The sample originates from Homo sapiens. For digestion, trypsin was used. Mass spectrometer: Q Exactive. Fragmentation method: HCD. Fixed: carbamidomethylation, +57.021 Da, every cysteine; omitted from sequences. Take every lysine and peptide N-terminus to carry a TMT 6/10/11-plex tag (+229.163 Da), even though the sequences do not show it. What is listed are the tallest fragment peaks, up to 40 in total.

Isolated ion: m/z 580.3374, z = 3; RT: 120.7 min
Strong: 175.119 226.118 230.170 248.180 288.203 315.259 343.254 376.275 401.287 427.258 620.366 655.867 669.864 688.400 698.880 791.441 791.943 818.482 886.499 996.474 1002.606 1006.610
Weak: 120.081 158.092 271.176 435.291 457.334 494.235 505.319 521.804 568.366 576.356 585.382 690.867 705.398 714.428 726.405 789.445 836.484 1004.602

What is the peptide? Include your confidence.
IPQERPTSAELLR - 99%

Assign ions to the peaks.
  175.119 y1
  288.203 y2
  401.287 y3
  688.400 y6
  789.445 y7
  886.499 y8
  521.804 y9^2+
  698.880 y12^2+
  343.254 b1
  568.366 b3
  427.258 b5^2+
  669.864 b10^2+
  726.405 b11^2+
  158.092 y1-NH3
  271.176 y2-NH3
  836.484 b5-NH3
  315.259 a1
  226.118 internal PQ
  230.170 cleaved tag